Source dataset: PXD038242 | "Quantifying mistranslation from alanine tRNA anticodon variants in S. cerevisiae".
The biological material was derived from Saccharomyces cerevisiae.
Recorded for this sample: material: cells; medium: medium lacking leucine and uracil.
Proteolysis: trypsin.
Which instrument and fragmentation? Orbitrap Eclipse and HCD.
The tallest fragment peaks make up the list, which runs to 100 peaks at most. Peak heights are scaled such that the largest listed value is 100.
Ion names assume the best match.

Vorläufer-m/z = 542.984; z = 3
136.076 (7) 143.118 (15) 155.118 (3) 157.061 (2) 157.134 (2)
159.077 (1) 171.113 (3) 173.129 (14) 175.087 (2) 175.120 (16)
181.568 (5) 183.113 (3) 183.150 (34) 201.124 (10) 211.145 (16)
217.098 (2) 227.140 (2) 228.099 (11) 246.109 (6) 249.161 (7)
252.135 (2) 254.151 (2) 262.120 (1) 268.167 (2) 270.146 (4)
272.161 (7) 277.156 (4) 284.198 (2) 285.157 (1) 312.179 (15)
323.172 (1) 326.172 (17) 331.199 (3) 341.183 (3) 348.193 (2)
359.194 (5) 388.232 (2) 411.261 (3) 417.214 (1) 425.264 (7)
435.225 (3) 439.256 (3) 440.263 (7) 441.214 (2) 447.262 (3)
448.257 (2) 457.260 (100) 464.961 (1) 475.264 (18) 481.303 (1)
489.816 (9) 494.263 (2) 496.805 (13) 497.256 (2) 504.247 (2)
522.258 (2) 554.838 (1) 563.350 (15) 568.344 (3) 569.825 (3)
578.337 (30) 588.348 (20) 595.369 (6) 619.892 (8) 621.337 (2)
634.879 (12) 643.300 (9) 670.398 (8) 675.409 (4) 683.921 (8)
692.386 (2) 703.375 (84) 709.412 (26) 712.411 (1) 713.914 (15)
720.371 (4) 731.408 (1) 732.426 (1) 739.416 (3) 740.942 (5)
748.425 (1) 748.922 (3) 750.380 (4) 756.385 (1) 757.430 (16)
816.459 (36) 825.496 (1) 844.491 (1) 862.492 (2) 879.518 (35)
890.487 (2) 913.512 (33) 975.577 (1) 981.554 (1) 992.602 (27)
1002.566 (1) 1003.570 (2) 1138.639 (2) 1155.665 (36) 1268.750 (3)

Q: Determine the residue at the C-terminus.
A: Arginine (R).

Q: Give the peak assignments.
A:
136.076  Y immonium
143.118  K(ac) immonium
173.129  a2
175.120  y1
183.113  b2-H2O
201.124  b2
228.099  int. SSA-H2O
246.109  int. SSA
254.151  int. SAI-H2O
270.146  b3-H2O
272.161  int. SAI
312.179  y2
331.199  a4
341.183  b4-H2O
348.193  int. AIY
359.194  b4
425.264  y3
435.225  int. SAIY
440.263  y6²⁺
447.262  int. YLK(ac)
496.805  y7²⁺
568.344  int. LK(ac)NK(ac)
569.825  y8-NH3²⁺
578.337  y8²⁺
595.369  y4
634.879  y9²⁺
670.398  y10²⁺
692.386  y5-NH3
709.412  y5
713.914  y11²⁺
748.425  b7
748.922  y12-NH3²⁺
757.430  y12²⁺
862.492  y6-NH3
879.518  y6
975.577  y7-NH3
992.602  y7
1138.639  y8-NH3
1155.665  y8
1268.750  y9

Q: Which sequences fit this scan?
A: LSSAIYLK(ac)NK(ac)IHR
ID confidence: 90%

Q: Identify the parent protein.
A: Importin beta SMX1 (SXM1, Q04175), residues 57 to 69.

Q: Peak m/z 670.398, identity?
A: m/z 670.398 corresponds to y10²⁺, i.e. the last 10 residues (AIYLKNKIHR), charge 2+.

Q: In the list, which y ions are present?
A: y1, y2, y3, y4, y5, y6, y7, y8, y9, y10, y11 and y12.